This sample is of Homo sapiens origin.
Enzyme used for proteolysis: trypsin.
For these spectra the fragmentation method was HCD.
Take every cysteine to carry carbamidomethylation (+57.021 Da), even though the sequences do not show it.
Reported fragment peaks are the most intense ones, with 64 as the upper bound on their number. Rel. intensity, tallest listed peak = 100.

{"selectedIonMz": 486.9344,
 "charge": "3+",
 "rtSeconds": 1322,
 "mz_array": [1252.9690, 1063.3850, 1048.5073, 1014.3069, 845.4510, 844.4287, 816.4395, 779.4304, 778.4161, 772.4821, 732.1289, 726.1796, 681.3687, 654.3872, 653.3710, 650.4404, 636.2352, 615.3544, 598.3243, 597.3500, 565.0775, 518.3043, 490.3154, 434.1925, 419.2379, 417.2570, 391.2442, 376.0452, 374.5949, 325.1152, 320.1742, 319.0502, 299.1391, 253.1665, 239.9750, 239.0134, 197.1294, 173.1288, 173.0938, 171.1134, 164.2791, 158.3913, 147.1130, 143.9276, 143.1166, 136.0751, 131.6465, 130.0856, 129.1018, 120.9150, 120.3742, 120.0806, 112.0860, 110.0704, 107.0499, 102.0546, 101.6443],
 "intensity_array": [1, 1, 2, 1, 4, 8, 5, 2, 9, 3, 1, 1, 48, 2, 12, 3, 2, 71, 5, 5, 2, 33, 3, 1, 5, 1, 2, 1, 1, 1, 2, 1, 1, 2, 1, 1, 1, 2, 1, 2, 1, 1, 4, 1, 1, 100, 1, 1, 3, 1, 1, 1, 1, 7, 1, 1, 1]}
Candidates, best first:
1) YRVVYYPTRGGK (almost certain)
Modifications: none
Molecular formula: C68H103N19O17
Calculated monoisotopic mass: 1457.7779 Da
Precursor error: +2.4 ppm
Intensity explained: 82%
Bonds covered: 7 of 11
Precursor neutral mass: 1457.781 Da
Peak annotations: 112.0860 (imm. R-NH3), 129.1018 (y1-H2O), 130.0856 (y1-NH3), 136.0751 (imm. Y), 147.1130 (y1), 320.1742 (b2), 391.2442 (a3), 417.2570 (y4), 419.2379 (b3), 518.3043 (b4), 597.3500 (y6-H2O), 598.3243 (y6-NH3), 615.3544 (y6), 653.3710 (a5), 681.3687 (b5), 778.4161 (y7), 816.4395 (a6), 844.4287 (b6)